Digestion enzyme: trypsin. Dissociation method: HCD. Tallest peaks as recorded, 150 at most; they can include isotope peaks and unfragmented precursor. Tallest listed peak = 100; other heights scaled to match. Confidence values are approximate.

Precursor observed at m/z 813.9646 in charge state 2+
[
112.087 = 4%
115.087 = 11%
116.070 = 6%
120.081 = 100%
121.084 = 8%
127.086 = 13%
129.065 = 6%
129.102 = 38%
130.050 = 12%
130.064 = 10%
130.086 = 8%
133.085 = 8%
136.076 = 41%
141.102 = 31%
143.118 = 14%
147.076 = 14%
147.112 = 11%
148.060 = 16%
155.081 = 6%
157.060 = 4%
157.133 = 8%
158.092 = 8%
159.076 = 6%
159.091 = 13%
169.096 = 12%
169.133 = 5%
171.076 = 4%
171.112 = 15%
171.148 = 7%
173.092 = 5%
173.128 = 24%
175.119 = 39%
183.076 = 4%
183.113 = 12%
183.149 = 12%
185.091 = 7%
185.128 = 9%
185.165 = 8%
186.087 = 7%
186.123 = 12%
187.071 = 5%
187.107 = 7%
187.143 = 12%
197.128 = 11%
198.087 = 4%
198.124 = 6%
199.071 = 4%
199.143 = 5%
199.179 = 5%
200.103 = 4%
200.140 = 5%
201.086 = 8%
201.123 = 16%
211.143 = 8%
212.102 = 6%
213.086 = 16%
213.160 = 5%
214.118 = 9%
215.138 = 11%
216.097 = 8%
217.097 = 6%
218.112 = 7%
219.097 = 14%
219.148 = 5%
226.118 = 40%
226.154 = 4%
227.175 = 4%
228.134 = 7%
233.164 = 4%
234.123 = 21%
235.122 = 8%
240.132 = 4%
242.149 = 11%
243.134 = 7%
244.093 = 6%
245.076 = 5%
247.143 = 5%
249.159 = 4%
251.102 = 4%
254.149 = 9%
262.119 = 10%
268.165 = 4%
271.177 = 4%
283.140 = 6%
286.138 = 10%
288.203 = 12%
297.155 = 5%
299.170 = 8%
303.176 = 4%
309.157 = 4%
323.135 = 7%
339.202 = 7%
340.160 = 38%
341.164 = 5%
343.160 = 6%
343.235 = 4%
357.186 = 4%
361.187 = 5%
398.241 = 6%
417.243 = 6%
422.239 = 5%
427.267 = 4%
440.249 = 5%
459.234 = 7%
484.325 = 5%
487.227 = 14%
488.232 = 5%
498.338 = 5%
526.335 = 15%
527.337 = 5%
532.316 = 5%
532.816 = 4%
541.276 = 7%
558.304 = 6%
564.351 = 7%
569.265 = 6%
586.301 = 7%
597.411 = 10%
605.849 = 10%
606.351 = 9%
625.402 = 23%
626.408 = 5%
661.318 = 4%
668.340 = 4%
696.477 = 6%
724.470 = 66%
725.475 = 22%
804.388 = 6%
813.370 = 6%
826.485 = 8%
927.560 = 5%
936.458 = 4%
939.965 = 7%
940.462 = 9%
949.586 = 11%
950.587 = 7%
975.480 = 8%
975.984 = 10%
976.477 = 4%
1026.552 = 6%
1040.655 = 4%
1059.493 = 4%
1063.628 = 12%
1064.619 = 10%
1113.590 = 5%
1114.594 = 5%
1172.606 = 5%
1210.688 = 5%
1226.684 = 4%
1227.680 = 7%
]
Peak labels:
148.060: y1 +E
219.097: y2 +A
186.123: b2 +KG
427.267: b4 +QL
526.335: b5 +V
625.402: b6 +V
724.470: b7 +V
949.586: b9 +PQ
1063.628: b10 +N
532.316: b10++
1210.688: b11 +F
605.849: b11++
130.050: y1-H2O
201.086: y2-H2O
661.318: y6-NH3
169.096: b2-NH3
297.155: b3-NH3
498.338: a5
597.411: a6
696.477: a7
299.170: int. GQL
340.160: int. PQN
361.187: int. NFV
398.241: int. GQLV
487.227: int. PQNF
586.301: int. PQNFV
120.081: immonium F
121.084: immonium F isotope
341.164: int. PQN isotope
488.232: int. PQNF isotope
527.337: b5 isotope
532.816: b10++ isotope
606.351: b11++ isotope
626.408: b6 isotope
725.475: b7 isotope
950.587: b9 isotope
Best candidate: KGQLVVVPQNFVVAE
Estimated confidence: 0.99
Modified residues: none; Cleavages seen: 10 of 14; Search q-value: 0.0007; Observed mass: 1625.915 Da; Order not fixed by the main ion series: K1-G2, Q3-L4, P8-Q9